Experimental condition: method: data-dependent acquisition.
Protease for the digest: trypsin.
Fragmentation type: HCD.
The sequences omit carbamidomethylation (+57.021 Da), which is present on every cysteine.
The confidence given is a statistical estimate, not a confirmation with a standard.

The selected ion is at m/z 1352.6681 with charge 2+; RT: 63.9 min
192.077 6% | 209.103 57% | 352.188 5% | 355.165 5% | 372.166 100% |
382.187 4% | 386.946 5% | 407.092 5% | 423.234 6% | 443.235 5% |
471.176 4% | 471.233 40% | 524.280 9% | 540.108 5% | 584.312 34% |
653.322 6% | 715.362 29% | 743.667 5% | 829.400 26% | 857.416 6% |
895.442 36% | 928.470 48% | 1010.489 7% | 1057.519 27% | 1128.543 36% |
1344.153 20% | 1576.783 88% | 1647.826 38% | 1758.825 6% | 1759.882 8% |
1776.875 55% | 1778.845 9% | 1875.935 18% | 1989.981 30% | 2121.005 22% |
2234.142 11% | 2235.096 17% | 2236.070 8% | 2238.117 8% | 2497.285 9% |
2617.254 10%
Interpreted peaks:
b3	372.17
y13	1576.78
b2	209.10
y15	1776.88
b8	928.47
b4	471.23
y14	1647.83
y7	895.44
b10	1128.54
b5	584.31
y17	1989.98
b6	715.36
b9	1057.52
b7	829.40
y18	2121.01
precursor-NH3²⁺	1344.15
y16	1875.94
y19	2234.14
y4	524.28
y8	1010.49
y15-H2O	1758.83
y5	653.32
y3	423.23
Leading candidate: AHYVLMNVEAPQEVIDELETTFR (prob. 0.99)
Calculated mass: 2703.3214 Da
Matched intensity: 86%
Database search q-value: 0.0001
Observed mass: 2703.322 Da
Residues the ladder does not order: A1-H2, P11-I15, E17-L18, T21-R23